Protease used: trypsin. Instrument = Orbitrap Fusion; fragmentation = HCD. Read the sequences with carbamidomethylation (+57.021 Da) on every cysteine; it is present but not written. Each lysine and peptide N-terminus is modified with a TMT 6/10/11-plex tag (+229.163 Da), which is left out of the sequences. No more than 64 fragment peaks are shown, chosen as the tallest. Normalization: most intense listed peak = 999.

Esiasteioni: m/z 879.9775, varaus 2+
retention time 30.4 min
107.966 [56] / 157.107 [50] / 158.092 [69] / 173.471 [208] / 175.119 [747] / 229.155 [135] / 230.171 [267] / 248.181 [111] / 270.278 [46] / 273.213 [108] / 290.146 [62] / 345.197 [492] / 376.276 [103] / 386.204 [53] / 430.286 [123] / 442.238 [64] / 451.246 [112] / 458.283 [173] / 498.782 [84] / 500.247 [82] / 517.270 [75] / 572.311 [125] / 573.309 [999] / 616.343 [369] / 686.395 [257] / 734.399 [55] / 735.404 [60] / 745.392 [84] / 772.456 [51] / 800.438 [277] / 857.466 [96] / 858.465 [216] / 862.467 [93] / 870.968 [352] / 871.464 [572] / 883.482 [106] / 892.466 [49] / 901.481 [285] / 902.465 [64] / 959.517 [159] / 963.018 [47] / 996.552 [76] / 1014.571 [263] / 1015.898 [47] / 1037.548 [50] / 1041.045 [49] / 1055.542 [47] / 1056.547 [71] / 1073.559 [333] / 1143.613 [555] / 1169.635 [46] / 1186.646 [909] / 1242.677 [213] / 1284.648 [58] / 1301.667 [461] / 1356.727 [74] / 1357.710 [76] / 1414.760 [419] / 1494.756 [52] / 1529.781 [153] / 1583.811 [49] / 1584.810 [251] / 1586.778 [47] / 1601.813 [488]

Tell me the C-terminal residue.
Arginine, R.

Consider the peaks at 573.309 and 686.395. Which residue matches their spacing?
The gap amounts to 113.086; the matching residue is leucine or isoleucine (L/I) at residue mass 113.084.

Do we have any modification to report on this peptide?
No reportable modification.

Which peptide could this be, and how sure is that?
DIDINTLEVNLDR (99%)

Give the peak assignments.
y1-H2O+	157.11
y1-NH3+	158.09
y1+	175.12
intact tag	230.17
y2+	290.15
b1+	345.20
y3-NH3+	386.20
a2+	430.29
b2+	458.28
y4-NH3+	500.25
y4+	517.27
b3+	573.31
y5+	616.34
b4+	686.40
y6+	745.39
b5+	800.44
y7+	858.47
precursor-H2O++	870.97
precursor-NH3++	871.46
b6-H2O+	883.48
b6+	901.48
y8+	959.52
b7-H2O+	996.55
b7+	1014.57
y9-H2O+	1055.54
y9-NH3+	1056.55
y9+	1073.56
b8+	1143.61
y10-NH3+	1169.64
y10+	1186.65
b9+	1242.68
y11-NH3+	1284.65
y11+	1301.67
b10+	1356.73
y12+	1414.76
b12+	1584.81

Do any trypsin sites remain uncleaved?
Count: 0.